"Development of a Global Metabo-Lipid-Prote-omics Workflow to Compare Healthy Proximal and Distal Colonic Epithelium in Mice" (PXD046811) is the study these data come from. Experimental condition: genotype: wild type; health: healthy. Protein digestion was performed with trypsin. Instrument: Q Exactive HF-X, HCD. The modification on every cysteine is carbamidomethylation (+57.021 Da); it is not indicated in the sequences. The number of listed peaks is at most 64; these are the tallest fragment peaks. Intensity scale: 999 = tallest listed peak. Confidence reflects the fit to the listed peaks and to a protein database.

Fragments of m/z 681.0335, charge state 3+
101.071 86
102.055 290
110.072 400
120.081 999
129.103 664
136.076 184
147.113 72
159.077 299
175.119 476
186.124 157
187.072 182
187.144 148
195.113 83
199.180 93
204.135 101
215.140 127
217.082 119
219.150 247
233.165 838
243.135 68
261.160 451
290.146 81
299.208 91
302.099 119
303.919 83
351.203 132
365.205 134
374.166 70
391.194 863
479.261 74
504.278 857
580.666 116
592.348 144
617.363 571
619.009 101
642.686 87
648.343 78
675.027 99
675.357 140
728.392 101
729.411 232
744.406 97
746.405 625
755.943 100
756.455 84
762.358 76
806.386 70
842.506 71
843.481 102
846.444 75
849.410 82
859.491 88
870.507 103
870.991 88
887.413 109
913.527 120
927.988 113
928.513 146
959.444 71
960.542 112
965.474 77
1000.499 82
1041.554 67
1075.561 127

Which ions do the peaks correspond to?
  147.113 y1
  204.135 y2
  351.203 y3
  479.261 y4
  592.348 y5
  729.411 y6
  365.205 y6^2+
  913.527 y8
  755.943 y13^2+
  580.666 y15^3+
  619.009 y16^3+
  642.686 y17^3+
  187.072 b2
  302.099 b3
  887.413 b8
  1000.499 b9
  129.103 y1-H2O
  186.124 y2-H2O
  159.077 a2
  675.027 p-H2O^3+
  675.357 p-NH3^3+
  101.071 imm(Q)
  110.072 imm(H)
  120.081 imm(F)

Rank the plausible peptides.
DADTQDKILQALHLQFGK, probability 0.90